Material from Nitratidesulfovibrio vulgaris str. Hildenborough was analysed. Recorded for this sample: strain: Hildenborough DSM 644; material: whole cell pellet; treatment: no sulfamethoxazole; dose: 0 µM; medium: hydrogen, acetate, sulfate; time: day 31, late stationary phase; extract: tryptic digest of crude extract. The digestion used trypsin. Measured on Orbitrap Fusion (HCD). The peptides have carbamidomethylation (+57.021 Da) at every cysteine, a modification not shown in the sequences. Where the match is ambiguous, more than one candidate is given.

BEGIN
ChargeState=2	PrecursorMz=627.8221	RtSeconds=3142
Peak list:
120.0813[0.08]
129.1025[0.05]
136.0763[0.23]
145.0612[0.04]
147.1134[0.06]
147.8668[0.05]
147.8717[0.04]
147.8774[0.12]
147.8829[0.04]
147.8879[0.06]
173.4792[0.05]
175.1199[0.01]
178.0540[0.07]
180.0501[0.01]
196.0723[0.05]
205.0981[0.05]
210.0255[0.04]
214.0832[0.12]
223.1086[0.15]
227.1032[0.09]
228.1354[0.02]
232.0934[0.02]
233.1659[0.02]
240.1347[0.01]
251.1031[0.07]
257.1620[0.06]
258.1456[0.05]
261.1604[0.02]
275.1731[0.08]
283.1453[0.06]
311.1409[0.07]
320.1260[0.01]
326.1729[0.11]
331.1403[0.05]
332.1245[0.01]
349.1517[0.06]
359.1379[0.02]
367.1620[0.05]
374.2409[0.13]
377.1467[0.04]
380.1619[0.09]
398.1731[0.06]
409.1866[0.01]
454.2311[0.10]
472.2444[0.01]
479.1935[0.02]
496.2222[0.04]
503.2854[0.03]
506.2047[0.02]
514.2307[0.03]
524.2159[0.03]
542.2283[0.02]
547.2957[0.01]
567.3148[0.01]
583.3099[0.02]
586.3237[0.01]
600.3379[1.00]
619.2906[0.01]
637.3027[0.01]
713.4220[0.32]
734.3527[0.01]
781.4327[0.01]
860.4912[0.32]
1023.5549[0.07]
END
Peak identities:
  147.11 y1
  275.17 y2
  374.24 y3
  503.29 y4
  600.34 y5
  713.42 y6
  860.49 y7
  1023.55 y8
  145.06 b2
  232.09 b3
  542.23 b5
  129.10 y1-H2O
  257.16 y2-H2O
  258.15 y2-NH3
  583.31 y5-NH3
  214.08 b3-H2O
  377.15 b4-H2O
  524.22 b5-H2O
  637.30 b6-H2O
  734.35 b7-H2O
  514.23 a5
  223.11 internal-SY-CO
  227.10 internal-PE
  228.14 internal-VQ
  233.17 internal-FI-CO
  251.10 internal-SY
  261.16 internal-FI
  283.15 internal-YF-CO
  311.14 internal-YF
  326.17 internal-PEV
  380.16 internal-SYF-H2O
  398.17 internal-SYF
  454.23 internal-PEVQ
  120.08 F immonium
  136.08 Y immonium
Matches:
- GSSYFIPEVQK (99%)
Formula: C58H87N13O18; Error: +0.4 ppm; Intensity explained: 79%; Backbone bonds with an ion: 9 of 10; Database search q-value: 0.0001; Species: Nitratidesulfovibrio vulgaris; Observed mass: 1253.630 Da; Order taken from the database: G1-S2